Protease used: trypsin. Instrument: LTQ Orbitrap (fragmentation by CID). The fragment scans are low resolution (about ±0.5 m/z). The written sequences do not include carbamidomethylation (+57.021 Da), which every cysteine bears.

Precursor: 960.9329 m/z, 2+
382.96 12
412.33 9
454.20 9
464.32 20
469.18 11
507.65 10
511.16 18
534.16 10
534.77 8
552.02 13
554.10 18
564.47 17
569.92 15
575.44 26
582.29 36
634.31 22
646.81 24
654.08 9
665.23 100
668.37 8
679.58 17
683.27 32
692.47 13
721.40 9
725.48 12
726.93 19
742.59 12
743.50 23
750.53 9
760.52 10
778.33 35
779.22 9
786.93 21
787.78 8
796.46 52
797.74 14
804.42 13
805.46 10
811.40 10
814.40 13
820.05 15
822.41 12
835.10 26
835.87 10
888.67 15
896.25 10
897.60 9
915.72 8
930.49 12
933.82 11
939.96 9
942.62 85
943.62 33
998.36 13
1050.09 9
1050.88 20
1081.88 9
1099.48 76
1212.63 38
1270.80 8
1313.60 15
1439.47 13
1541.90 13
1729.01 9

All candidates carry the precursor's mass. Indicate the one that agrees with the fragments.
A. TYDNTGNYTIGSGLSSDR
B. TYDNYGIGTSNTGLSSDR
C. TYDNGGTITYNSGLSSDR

C (TYDNGGTITYNSGLSSDR). How many b and y ions match? 5 for A, 4 for B and 10 for C.

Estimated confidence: 99%
Explained peaks: 1099.48: y10; 1212.63: y11; 634.31: y6; 464.32: y4; 820.05: y16-H2O 2+; 1313.60: y12; 998.36: y9; 804.42: b8-H2O; 822.41: b8; 534.16: b5-NH3; 721.40: y7; 534.77: b10-H2O 2+